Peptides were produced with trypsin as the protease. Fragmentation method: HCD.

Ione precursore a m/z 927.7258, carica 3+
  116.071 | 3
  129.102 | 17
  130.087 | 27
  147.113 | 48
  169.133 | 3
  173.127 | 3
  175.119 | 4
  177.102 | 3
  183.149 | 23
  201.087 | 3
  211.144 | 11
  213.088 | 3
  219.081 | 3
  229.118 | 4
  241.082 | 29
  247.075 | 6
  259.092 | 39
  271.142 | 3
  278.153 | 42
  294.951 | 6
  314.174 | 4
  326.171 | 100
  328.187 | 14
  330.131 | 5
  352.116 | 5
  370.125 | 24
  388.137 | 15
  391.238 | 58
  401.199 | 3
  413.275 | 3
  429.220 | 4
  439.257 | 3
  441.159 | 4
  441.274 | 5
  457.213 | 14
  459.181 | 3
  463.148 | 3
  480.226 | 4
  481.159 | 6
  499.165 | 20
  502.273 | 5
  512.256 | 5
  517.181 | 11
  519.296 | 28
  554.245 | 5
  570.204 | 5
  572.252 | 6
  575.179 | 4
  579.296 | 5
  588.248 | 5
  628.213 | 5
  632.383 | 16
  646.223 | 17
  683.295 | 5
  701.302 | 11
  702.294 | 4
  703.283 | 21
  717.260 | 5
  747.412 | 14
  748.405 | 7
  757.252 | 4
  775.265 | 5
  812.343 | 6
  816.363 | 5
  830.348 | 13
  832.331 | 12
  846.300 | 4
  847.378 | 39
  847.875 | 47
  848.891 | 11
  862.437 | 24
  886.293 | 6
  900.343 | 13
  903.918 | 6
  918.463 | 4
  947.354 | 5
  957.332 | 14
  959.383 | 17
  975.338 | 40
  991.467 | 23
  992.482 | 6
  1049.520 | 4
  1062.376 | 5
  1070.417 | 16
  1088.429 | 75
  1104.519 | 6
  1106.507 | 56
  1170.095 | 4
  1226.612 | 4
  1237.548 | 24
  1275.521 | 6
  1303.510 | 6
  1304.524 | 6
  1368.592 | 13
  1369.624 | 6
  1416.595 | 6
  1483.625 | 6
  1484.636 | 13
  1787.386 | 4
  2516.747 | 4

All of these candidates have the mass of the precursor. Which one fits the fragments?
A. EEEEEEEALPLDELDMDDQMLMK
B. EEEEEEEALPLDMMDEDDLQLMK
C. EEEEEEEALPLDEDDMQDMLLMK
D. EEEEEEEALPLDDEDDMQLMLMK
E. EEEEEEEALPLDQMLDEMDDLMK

B, which is EEEEEEEALPLDMMDEDDLQLMK.

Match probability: 99%
Labelled peaks:
129.102 y1-18
130.087 y1-17
147.113 y1
183.149 int LP-28
201.087 int EA
211.144 int LP
219.081 int DM-28
229.118 int LD
241.082 b2-18
247.075 int DM
259.092 b2
278.153 y2
314.174 int EAL
326.171 int PLD
330.131 int EEA
370.125 b3-18
388.137 b3
391.238 y3
439.257 int LPLD
457.213 int PLDM
499.165 b4-18
502.273 y4-17
517.181 b4
519.296 y4
628.213 b5-18
632.383 y5
646.223 b5
703.283 int PLDMMD
747.412 y6
757.252 b6-18
775.265 b6
847.378 y14^2+
847.875 y14^2+ isotope
862.437 y7
886.293 b7-18
903.918 y15^2+
947.354 a8
957.332 b8-18
975.338 b8
991.467 y8
1070.417 b9-18
1088.429 b9
1106.507 y9
1237.548 y10
1368.592 y11
1483.625 y12